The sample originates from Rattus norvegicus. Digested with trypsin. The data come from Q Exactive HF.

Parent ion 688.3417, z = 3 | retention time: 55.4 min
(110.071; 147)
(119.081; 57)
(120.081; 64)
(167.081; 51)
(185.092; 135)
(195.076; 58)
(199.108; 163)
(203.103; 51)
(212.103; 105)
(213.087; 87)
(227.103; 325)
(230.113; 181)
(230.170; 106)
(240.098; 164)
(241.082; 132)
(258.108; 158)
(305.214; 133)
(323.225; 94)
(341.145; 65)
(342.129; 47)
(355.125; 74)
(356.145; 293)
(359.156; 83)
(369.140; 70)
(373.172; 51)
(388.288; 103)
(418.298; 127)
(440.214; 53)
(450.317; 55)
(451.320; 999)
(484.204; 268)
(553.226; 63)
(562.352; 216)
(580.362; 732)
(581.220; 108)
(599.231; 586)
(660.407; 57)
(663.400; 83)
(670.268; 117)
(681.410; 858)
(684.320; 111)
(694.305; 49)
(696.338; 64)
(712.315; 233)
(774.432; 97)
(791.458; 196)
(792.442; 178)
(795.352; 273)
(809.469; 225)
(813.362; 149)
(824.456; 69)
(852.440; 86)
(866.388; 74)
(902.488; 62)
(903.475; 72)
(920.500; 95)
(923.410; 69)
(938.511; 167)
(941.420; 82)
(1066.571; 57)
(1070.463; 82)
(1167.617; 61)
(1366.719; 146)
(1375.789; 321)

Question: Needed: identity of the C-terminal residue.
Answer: It is lysine (K).

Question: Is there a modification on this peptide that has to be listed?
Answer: Yes, it is modified: acetylation on the N-terminus and a TMTpro tag on K15.

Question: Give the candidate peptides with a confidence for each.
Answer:
* (ac)-AAPEEQDLTQEQTEK(tmtpro) - confident

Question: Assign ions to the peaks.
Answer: 167.081: b2-18 | 185.092: b2 | 305.214: cleaved tag | 341.145: internal TQE-18 | 356.145: internal PEE | 359.156: internal TQE | 451.320: y1 | 484.204: internal PEEQ | 562.352: y2-18 | 580.362: y2 | 599.231: internal PEEQD | 663.400: y3-18 | 681.410: y3 | 712.315: internal PEEQDL | 791.458: y4-18 | 792.442: y4-17 | 809.469: y4 | 920.500: y5-18 | 938.511: y5 | 1066.571: y6 | 1167.617: y7